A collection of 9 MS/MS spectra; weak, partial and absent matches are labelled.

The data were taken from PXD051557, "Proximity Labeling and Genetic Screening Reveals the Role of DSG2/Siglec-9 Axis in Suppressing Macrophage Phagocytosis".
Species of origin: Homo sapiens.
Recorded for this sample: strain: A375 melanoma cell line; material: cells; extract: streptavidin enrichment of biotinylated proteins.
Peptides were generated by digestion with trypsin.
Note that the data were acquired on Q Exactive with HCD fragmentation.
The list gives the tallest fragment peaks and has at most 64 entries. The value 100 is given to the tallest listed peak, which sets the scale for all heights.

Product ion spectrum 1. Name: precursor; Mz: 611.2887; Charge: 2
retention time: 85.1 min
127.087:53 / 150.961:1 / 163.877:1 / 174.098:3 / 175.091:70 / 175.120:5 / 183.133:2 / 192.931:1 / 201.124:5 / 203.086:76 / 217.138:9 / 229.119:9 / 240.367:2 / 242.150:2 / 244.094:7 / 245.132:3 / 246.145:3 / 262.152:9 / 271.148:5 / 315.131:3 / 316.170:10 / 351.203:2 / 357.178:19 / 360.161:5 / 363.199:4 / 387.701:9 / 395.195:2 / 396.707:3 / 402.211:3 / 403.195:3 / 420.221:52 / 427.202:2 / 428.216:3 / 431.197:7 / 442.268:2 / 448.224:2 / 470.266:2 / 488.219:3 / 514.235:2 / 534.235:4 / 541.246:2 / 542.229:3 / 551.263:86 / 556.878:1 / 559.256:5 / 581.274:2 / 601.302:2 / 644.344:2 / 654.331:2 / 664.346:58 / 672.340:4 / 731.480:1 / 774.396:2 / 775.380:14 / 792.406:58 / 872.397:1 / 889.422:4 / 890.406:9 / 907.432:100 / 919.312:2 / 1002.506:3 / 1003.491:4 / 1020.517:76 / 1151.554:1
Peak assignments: none made
Candidate: unidentified

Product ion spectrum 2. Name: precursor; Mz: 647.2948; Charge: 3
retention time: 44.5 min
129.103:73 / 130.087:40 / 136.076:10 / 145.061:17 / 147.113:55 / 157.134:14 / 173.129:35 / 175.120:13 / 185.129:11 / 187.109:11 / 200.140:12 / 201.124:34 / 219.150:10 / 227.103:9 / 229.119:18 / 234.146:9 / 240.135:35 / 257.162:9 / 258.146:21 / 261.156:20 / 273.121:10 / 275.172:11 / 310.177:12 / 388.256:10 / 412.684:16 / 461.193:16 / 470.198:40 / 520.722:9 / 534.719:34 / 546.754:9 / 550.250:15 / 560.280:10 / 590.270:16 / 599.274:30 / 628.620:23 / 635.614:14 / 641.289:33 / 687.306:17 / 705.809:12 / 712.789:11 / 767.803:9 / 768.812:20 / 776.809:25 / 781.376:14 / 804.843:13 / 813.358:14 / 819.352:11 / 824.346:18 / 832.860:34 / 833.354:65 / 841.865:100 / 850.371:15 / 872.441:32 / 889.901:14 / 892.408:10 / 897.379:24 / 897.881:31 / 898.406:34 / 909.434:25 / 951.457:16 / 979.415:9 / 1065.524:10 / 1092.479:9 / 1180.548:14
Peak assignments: 841.865 = y15++, 129.103 = y1-H2O+, 833.354 = b16++, 147.113 = y1+, 470.198 = b10++, 130.087 = y1-NH3+, 240.135 = b3-H2O+, 173.129 = int(SL-CO), 201.124 = int(SL), 898.406 = y16++, 832.860 = y15-H2O++, 534.719 = b11++, 641.289 = precursor-H2O+++, 872.441 = y7+, 897.881 = b17++ isotope, 599.274 = y16+++, 776.809 = b15++, 897.379 = b17++, 258.146 = b3+, 824.346 = b16-H2O++, 145.061 = b2+, 461.193 = b10-H2O++, 889.901 = y16-NH3++, 813.358 = y14++, 804.843 = y14-NH3++, 705.809 = y12++, 200.140 = int(AK), 275.172 = y2+, 388.256 = y3+, 273.121 = int(GSQ), 257.162 = y2-H2O+, 767.803 = b15-H2O++, 227.103 = int(EP)
Candidate: GSLGSQGAKDEPEEELQK, carrying a potassium ion in place of a proton (+37.956 Da) at an undetermined site - 90%

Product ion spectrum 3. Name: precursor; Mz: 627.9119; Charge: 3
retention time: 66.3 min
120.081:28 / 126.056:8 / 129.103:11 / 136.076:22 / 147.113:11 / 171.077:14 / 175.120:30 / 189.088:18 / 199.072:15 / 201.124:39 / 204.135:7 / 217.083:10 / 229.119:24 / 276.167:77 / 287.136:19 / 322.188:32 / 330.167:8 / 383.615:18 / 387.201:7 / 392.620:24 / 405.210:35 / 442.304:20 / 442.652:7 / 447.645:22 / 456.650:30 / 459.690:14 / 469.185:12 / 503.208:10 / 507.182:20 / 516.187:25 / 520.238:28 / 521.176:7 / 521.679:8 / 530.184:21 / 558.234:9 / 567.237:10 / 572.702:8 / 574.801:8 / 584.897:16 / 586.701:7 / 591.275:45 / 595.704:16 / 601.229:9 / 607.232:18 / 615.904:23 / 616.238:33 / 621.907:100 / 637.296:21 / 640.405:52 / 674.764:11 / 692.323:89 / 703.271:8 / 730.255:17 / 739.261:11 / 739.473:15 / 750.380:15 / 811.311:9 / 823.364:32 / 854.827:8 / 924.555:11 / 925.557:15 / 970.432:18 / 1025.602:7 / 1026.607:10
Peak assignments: 621.907 = precursor-H2O+++, 692.323 = y6+, 276.167 = y2+, 591.275 = y5+, 405.210 = y3+, 823.364 = y7+, 175.120 = y1+, 520.238 = y4+, 120.081 = immonium F, 287.136 = y5-H2O++, 189.088 = a2+, 970.432 = y8+, 584.897 = y15+++, 199.072 = b2-H2O+, 674.764 = y11++, 503.208 = y4-NH3+, 217.083 = b2+, 387.201 = y3-H2O+
Candidate: ESSETPDQFMTADETR plus a calcium ion in place of two protons (+37.947 Da), site not determined - 90%

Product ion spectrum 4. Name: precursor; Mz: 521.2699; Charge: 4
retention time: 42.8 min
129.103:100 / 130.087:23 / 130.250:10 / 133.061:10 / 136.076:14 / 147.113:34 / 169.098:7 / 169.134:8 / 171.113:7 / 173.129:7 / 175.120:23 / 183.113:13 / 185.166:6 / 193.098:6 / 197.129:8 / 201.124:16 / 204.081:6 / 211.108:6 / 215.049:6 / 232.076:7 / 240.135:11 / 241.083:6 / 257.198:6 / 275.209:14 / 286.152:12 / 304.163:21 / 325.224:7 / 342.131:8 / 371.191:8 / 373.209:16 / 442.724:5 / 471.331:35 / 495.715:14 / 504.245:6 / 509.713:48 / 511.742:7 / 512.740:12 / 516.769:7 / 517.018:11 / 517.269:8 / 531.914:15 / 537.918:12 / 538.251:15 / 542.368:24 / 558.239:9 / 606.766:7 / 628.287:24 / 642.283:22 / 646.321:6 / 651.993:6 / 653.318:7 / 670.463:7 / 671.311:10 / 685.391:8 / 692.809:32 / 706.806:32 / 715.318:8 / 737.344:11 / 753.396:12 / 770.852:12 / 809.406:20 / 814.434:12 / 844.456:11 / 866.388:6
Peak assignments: 129.103 = y1-H2O+, 471.331 = y4+, 147.113 = y1+, 542.368 = y5+, 130.087 = y1-NH3+, 275.209 = y2+, 770.852 = b16++, 517.018 = precursor-NH3++++, 517.269 = precursor-NH3++++ isotope, 670.463 = y6+, 516.769 = precursor-H2O++++, 257.198 = y2-H2O+
Candidate: S[+79.9663]ETAPAAPAAAPPAEKAPVKK - 40% or SET[+79.9663]APAAPAAAPPAEKAPVKK - 20%

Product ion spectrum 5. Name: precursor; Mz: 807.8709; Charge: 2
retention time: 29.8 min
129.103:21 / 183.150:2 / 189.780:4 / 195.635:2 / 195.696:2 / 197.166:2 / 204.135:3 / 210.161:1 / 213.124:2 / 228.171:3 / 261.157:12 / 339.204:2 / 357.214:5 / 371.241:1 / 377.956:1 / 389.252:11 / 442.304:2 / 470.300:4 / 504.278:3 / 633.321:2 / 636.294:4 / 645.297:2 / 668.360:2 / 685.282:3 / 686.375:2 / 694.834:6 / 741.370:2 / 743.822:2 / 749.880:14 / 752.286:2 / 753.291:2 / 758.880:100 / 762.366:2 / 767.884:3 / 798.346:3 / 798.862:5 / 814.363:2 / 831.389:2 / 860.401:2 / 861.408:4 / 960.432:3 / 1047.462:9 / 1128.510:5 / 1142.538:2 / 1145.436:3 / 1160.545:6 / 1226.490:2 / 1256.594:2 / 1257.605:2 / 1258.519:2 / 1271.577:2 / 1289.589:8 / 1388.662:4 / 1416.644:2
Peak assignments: 758.880 = precursor-H3PO4++, 129.103 = y1-H2O+, 261.157 = y3+, 389.252 = y4+, 1047.462 = y10-H3PO4+, 1289.589 = y12-H3PO4+, 694.834 = y13-H3PO4++, 1160.545 = y11-H3PO4+, 357.214 = b3+, 798.862 = precursor-H2O++, 1128.510 = b10-H3PO4+, 470.300 = b4+, 1388.662 = y13-H3PO4+, 504.278 = y5+, 960.432 = y9-H3PO4+, 228.171 = b2+, 1145.436 = y10+, 685.282 = y12-H2O++, 204.135 = y2+, 645.297 = y12-H3PO4++, 1226.490 = b10+, 831.389 = y8-H3PO4+, 1257.605 = b11-H3PO4+ isotope, 339.204 = b3-H2O+, 743.822 = y13++, 442.304 = a4+, 633.321 = y6+, 1258.519 = y11+, 762.366 = y7+, 1256.594 = b11-H3PO4+, 686.375 = b6+, 668.360 = b6-H2O+, 210.161 = b2-H2O+, 371.241 = y4-H2O+
Candidate: KVELSES[+79.9663]EEDKGGK - 98%

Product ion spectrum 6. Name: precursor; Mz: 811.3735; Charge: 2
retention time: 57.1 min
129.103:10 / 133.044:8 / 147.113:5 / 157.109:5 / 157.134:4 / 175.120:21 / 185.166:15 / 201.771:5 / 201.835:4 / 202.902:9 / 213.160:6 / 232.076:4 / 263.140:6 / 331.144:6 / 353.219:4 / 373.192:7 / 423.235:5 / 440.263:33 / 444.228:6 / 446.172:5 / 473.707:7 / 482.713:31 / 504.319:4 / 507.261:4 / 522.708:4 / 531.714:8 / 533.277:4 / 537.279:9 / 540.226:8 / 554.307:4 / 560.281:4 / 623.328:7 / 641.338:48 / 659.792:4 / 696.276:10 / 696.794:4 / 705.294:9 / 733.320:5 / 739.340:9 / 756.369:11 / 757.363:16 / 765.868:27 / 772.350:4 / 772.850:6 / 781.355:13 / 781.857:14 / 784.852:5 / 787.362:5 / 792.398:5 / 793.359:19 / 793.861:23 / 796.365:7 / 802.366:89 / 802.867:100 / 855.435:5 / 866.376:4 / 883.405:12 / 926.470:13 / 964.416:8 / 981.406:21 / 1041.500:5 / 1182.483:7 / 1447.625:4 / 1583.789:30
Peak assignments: 802.867 = precursor-H2O++ isotope, 802.366 = precursor-H2O++, 641.338 = y6+, 440.263 = y4+, 981.406 = b9+, 175.120 = y1+, 185.166 = a2+, 926.470 = y9+, 756.369 = y7+, 696.276 = b6+, 537.279 = y5-NH3+, 739.340 = y7-NH3+, 705.294 = y13++, 133.044 = immonium C(cam), 540.226 = y10++, 531.714 = y10-NH3++, 623.328 = y6-H2O+, 1182.483 = b11+, 373.192 = b3+, 444.228 = b4+, 331.144 = int(VC[+57.0215]A), 213.160 = b2+, 157.109 = y1-H2O+, 855.435 = y8+, 423.235 = y4-NH3+, 866.376 = b8+, 554.307 = y5+, 1447.625 = b14+, 232.076 = int(C[+57.0215]A)
Candidate: LVC[+57.0215]AVDAVDSNPPAR with a calcium ion in place of two protons (+37.947 Da) (unlocalised) - 90%

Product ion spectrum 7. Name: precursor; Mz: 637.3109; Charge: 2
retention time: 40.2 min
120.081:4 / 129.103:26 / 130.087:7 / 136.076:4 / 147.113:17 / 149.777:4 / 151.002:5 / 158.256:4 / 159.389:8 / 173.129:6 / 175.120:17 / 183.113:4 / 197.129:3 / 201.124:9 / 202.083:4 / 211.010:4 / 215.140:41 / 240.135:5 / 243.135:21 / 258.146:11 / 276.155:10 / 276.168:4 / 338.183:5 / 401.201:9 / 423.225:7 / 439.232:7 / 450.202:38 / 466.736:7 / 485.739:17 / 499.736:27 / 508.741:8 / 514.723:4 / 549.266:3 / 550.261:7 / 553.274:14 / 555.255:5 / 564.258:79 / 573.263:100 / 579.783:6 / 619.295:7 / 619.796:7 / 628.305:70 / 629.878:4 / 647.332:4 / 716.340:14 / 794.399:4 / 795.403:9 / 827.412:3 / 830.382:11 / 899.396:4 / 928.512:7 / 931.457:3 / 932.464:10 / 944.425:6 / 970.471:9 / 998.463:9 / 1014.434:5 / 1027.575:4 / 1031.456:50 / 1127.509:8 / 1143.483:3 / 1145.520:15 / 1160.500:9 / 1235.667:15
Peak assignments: none made
Candidate: not identified

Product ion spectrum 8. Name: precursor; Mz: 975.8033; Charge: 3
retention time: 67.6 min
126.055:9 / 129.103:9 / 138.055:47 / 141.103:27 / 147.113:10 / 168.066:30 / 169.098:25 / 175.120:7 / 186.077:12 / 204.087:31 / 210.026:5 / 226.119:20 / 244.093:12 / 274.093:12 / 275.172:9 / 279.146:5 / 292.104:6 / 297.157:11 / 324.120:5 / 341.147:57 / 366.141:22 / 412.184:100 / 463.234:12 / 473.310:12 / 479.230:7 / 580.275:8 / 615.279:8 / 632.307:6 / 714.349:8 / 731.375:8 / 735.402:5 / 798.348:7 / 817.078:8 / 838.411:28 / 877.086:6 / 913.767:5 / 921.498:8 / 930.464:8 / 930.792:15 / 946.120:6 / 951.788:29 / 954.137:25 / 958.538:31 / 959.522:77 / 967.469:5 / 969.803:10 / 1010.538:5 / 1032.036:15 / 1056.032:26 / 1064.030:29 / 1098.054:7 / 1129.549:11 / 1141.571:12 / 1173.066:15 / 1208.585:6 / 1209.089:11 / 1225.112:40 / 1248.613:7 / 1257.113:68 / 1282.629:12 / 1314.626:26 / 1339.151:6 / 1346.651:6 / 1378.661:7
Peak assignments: 412.184 = b4+, 1257.113 = y24++, 341.147 = int(PQD), 1225.112 = y24-CH4SO++, 951.788 = y27+++, 141.103 = a2+, 1314.626 = y25++, 1056.032 = y20++, 954.137 = precursor-CH4SO+++, 169.098 = b2+, 1173.066 = y22++, 463.234 = y5+, 1282.629 = y25-CH4SO++, 1209.089 = y23++ isotope, 1129.549 = y21++, 297.157 = b3+, 147.113 = y1+, 129.103 = y1-H2O+, 275.172 = y3+, 580.275 = b6+, 1378.661 = y26++, 1346.651 = y26-CH4SO++, 1208.585 = y23++, 279.146 = b3-H2O+, 1010.538 = y10+
Candidate: APQDPASM[+15.9949]PC[+57.0215]TRPPSAPHYLTAVGMGAK via the M+1 peak - 45% or APQDPASMPC[+57.0215]TRPPSAPH[+15.9949]YLTAVGMGAK via the M+1 peak - 10% or APQDPASMPC[+57.0215]TRPPSAPHYLTAVGM[+15.9949]GAK via the M+1 peak - 10% or APQDPASMP[+15.9949]C[+57.0215]TRPPSAPHYLTAVGMGAK via the M+1 peak - 5%

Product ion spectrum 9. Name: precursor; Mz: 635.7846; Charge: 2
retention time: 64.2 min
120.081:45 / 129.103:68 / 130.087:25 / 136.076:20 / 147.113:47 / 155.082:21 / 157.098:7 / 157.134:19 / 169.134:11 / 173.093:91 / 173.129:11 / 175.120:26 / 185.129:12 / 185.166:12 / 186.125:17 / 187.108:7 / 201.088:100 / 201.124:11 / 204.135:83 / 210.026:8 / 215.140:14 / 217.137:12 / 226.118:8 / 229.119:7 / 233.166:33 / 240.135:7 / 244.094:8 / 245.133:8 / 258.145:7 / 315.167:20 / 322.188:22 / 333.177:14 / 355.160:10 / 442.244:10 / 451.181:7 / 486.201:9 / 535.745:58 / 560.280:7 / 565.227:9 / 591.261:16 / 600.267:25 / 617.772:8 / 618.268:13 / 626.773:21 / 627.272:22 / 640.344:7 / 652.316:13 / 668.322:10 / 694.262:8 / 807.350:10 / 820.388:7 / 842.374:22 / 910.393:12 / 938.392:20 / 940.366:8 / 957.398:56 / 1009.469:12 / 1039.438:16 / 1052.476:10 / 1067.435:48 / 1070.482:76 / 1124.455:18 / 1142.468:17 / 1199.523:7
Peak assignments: 201.088 = b2+, 173.093 = a2+, 204.135 = y2+, 1070.482 = y9+, 129.103 = y1-H2O+, 535.745 = y9++, 957.398 = y8+, 1067.435 = b9+, 147.113 = y1+, 130.087 = y1-NH3+, 600.267 = y10++, 627.272 = precursor-NH3++, 315.167 = y3-H2O+, 938.392 = b8+, 1124.455 = b10+, 186.125 = y2-H2O+, 591.261 = y10-H2O++, 1039.438 = a9+, 333.177 = y3+, 910.393 = a8+, 217.137 = int(LM-CO), 807.350 = b7+, 1052.476 = y9-H2O+, 565.227 = b5+, 245.133 = int(LM), 694.262 = b6+, 940.366 = y8-NH3+, 244.094 = int(NE), 820.388 = y7+, 187.108 = y2-NH3+, 451.181 = b4+, 560.280 = y5-NH3+, 1199.523 = y10+
Candidate: AELDNELMEGK + a sodium ion in place of a proton (+21.982 Da) (site open) - 90%